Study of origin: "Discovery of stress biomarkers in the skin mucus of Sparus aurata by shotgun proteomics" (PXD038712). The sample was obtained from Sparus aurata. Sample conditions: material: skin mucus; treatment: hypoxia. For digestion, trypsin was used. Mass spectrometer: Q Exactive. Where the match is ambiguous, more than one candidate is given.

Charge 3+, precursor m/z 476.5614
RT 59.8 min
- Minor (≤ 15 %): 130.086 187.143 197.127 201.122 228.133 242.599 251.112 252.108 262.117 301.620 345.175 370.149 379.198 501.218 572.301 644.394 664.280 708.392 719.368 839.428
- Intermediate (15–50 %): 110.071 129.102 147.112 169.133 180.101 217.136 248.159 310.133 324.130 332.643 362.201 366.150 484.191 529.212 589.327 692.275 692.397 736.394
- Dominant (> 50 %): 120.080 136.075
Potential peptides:
  GGHNYYFNLNTK (99%)
Calculated mass: 1426.6630 Da; Intensity explained: 64%; Bonds covered: 8 of 11; Precursor neutral mass: 1426.662 Da
Assignments: 110.071 -> immonium H | 120.080 -> immonium F | 129.102 -> y1-H2O+ | 130.086 -> y1-NH3+ | 136.075 -> immonium Y | 147.112 -> y1+ | 228.133 -> internal NL | 248.159 -> y2+ | 252.108 -> b3+ | 262.117 -> internal FN | 345.175 -> y3-NH3+ | 362.201 -> y3+ | 366.150 -> b4+ | 501.218 -> a5+ | 529.212 -> b5+ | 572.301 -> y5-NH3+ | 589.327 -> y5+ | 664.280 -> a6+ | 692.275 -> b6+ | 719.368 -> y6-NH3+ | 736.394 -> y6+